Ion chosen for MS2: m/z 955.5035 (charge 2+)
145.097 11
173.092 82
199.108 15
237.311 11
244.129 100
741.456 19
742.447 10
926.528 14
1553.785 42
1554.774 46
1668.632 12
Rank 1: TAAIPGTDEQGQPAILATR (90%)
Modified residues: none
Precursor error: +1.0 ppm
Explained intensity: 74%
Measured neutral mass: 1908.992 Da
Fragment matches:
145.097 → a2
173.092 → b2
244.129 → b3
741.456 → y7
926.528 → y9
1553.785 → y15

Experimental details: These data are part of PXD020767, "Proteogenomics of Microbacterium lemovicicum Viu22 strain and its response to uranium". The biological material was derived from Microbacterium sp. LEw-1055. Sample conditions: strain: Viu22. The protein sample was treated with trypsin for digestion. The peptides were measured on Q Exactive HF.